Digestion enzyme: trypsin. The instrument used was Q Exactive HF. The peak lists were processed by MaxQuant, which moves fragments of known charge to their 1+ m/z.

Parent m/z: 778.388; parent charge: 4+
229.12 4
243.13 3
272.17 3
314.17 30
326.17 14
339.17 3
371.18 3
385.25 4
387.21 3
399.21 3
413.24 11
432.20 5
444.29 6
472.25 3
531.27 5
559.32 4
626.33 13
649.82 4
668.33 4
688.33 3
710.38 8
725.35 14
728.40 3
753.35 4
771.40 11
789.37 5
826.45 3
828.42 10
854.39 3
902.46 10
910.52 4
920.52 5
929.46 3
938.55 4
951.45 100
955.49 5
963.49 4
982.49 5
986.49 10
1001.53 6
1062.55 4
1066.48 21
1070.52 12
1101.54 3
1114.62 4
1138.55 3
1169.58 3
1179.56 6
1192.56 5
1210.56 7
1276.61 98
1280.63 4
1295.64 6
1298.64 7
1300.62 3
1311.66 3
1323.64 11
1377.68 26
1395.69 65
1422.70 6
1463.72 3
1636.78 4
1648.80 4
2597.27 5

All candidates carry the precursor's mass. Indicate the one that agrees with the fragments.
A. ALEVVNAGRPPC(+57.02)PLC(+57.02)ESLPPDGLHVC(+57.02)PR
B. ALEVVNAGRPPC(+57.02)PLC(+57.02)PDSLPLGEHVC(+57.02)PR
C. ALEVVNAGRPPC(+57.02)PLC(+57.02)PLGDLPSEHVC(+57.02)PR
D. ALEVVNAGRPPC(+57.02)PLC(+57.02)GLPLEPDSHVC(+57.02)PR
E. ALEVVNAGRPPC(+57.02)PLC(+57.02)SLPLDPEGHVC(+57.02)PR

Best fit: E
Matched b and y ions: 10 for A, 10 for B, 9 for C, 9 for D and 15 for E.

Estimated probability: 99%
What each peak is: 229.12 internal-EV; 243.13 internal-LE; 272.17 y2+; 314.17 b3+; 326.17 internal-PLD; 385.25 a4+; 399.21 internal-NAGR; 413.24 b4+; 432.20 y3+; 531.27 y4+; 668.33 y5+; 725.35 y6+; 854.39 y7+; 910.52 b9+; 951.45 y8+; 1066.48 y9+; 1179.56 y10+; 1276.61 y11+; 1463.72 y26++; 1636.78 y14+